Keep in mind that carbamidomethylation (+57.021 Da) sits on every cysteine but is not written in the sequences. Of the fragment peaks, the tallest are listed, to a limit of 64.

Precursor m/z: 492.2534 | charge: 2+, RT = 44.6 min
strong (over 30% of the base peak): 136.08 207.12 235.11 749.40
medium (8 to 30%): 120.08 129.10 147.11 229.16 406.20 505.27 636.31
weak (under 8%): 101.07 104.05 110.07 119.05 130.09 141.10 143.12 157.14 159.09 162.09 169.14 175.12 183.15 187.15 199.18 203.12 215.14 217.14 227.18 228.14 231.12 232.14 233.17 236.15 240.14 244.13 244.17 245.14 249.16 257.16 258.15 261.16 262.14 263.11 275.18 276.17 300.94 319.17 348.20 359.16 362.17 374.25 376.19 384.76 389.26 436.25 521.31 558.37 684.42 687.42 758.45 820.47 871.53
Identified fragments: a2 = 207.12, y7 = 749.40, b2 = 235.11, y6 = 636.31, y5 = 505.27, y4 = 406.20, immonium F = 120.08, y1-H2O = 129.10, y1 = 147.11, b3 = 348.20, y3 = 319.17, internal-LM-CO = 217.14, internal-LM = 245.14, y1-NH3 = 130.09, internal-FL-CO = 233.17, y2 = 262.14, internal-VSGD = 359.16, internal-FL = 261.16, internal-MV = 231.12, internal-MV-CO = 203.12, y2-H2O = 244.13, immonium M = 104.05
Candidate: SFLMVSGDK
ID confidence: 99%
Could also be: n/a
Modifications: none | Precursor mass error: +13.1 ppm | Explained intensity: 65% | Measured neutral mass: 982.492 Da | Order not fixed by the main ion series: S1-F2

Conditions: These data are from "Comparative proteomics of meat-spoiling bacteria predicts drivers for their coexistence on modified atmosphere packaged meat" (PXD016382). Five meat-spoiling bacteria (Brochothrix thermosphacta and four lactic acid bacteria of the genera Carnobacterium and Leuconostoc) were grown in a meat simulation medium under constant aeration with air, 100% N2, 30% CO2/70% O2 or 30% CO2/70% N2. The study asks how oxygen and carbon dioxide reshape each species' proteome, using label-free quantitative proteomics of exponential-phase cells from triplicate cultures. The peptides come from proteins digested with trypsin. Spectra were acquired by HCD fragmentation; the instrument was Q Exactive HF-X.